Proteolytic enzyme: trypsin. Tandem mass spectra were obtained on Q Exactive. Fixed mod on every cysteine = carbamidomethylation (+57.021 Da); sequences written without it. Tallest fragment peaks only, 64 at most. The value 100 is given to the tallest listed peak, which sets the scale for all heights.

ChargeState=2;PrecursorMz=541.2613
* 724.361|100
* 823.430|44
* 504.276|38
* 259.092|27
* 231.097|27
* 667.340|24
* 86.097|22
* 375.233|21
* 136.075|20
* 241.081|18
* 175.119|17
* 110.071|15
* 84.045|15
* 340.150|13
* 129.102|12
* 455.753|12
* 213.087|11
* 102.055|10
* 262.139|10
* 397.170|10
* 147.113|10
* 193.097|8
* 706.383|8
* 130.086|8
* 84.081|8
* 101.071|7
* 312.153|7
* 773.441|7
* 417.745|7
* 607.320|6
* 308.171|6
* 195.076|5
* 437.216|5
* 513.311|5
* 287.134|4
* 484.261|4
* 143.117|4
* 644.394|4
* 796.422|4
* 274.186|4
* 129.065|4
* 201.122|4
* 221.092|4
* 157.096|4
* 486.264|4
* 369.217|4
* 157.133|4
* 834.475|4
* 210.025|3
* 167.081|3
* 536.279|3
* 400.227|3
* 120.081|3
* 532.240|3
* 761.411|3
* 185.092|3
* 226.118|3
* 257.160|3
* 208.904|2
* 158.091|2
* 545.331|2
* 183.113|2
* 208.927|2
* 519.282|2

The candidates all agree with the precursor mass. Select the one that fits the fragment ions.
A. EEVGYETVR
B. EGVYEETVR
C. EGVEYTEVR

A
Matched b and y ions: 8 for A, 4 for B and 4 for C.

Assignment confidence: 99%
Peak labels: 724.361 [y6], 823.430 [y7], 504.276 [y4], 259.092 [b2], 231.097 [a2], 667.340 [y5], 375.233 [y3], 136.075 [Y immonium], 241.081 [b2-H2O], 175.119 [y1], 84.045 [E-H2O immonium], 340.150 [b3-H2O], 129.102 [VG-CO internal], 102.055 [a1], 397.170 [b4-H2O], 193.097 [GY-CO internal], 274.186 [y2], 201.122 [TV internal], 221.092 [GY internal], 157.096 [VG internal], 486.264 [y4-H2O], 257.160 [y2-NH3], 158.091 [y1-NH3], 183.113 [TV-H2O internal]